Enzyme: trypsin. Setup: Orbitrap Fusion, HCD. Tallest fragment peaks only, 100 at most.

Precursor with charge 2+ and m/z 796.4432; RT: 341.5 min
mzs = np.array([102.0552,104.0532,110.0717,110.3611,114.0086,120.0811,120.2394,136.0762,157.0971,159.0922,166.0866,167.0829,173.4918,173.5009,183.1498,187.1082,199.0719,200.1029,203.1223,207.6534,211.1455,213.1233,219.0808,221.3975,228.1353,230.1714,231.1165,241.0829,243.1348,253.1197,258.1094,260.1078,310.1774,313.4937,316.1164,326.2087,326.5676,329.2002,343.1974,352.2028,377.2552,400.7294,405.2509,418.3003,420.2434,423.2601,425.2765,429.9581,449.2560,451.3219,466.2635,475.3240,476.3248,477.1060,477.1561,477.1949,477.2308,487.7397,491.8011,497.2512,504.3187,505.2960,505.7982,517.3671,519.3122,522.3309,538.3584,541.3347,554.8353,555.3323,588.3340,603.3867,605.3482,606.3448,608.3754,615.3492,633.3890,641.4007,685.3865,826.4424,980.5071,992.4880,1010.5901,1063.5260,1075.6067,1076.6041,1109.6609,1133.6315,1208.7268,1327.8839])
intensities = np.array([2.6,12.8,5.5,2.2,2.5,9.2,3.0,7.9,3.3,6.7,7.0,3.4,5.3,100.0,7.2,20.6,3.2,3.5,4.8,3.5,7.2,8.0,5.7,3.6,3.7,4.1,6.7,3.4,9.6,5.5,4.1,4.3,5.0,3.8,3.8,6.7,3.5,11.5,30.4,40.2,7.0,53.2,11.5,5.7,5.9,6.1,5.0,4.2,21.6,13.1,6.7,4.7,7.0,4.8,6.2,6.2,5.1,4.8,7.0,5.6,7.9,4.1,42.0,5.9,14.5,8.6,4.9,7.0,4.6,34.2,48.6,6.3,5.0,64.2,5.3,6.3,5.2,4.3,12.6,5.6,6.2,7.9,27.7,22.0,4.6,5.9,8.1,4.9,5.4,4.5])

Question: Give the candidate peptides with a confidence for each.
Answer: (+304.21)-DVSPPPLVVMSF, probability 99%

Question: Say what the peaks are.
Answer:
m/z 104.0532: Imm-M
m/z 120.0811: Imm-F
m/z 166.0866: y1
m/z 253.1197: y2
m/z 405.2509: int PPPL
m/z 420.2434: b1
m/z 504.3187: int PPPLV
m/z 519.3122: b2
m/z 588.3340: b3-H2O
m/z 603.3867: int PPPLVV
m/z 606.3448: b3
m/z 685.3865: b4-H2O
m/z 1010.5901: b7
m/z 1109.6609: b8
m/z 1208.7268: b9